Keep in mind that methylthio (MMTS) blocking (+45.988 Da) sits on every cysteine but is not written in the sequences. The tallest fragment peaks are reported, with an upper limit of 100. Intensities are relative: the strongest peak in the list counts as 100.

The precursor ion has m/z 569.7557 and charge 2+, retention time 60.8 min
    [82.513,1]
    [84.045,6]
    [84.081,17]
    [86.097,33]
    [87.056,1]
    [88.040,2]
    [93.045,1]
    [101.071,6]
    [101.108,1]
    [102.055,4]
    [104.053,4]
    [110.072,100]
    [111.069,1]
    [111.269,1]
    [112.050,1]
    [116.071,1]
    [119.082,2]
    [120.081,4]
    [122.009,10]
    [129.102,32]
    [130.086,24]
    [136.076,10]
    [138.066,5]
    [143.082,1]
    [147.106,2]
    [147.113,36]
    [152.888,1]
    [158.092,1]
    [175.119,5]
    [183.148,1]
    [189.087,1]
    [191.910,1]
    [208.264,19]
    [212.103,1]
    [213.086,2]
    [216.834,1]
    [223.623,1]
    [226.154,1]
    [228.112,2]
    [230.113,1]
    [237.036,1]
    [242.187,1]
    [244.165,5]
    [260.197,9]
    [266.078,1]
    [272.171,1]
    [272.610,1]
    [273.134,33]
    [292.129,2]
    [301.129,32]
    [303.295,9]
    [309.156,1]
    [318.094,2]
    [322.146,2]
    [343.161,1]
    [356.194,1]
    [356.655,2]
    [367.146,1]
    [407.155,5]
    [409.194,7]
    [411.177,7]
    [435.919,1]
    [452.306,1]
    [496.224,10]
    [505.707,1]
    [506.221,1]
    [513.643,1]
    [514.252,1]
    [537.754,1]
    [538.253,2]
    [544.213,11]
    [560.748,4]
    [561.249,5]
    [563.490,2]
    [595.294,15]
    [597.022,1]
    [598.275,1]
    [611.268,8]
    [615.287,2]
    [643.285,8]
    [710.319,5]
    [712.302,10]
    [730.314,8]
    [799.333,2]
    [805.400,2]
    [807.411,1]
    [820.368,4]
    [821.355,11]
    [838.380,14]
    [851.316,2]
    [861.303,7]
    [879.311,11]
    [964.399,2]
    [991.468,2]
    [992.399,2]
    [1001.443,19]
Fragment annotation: 84.045 imm. Q-NH3 | 84.081 imm. K-NH3 | 86.097 imm. L/I | 88.040 imm. D | 101.071 imm. Q | 101.108 imm. K | 110.072 imm. H | 129.102 y1-H2O | 130.086 y1-NH3 | 136.076 imm. Y | 147.113 y1 | 237.036 int(SC) | 242.187 y2-H2O | 260.197 y2 | 272.610 b4++ | 273.134 a2 | 292.129 int(YQ) | 301.129 b2 | 322.146 b5++ | 343.161 int(QDV) | 356.655 b6-H2O++ | 407.155 int(YQD) | 409.194 y3 | 411.177 b3-H2O | 496.224 y4 | 506.221 int(YQDV) | 544.213 b4 | 560.748 p-H2O++ | 561.249 p-H2O++ iso1 | 595.294 y5 | 615.287 a5 | 643.285 b5 | 710.319 y6 | 712.302 b6-H2O | 730.314 b6 | 820.368 y7-H2O | 821.355 y7-NH3 | 838.380 y7 | 851.316 a7 | 861.303 b7-H2O | 879.311 b7 | 964.399 a8 | 992.399 b8 | 1001.443 y8
Match: HYQDVSCLK
Match probability: 99%
Modifications: only the fixed ones; Molecular formula: C48H75N13O15S2; Error: +1.9 ppm; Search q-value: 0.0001; Organism: Mus musculus; Measured neutral mass: 1137.497 Da; Stretches of unproven order: none

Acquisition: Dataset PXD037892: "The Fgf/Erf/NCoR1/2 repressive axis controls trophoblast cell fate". The sample was obtained from Mus musculus. Sample details: strain: TSGFP trophoblast stem cell line; material: trophoblast stem cells; genotype: Tbl1x-3xFlag overexpression; treatment: PD0325901; dose: 3 µM; extract: anti-FLAG co-immunoprecipitation of nuclear extract, on-bead digest; method: Q Exactive HF. The digestion used trypsin. For these spectra the fragmentation method was HCD.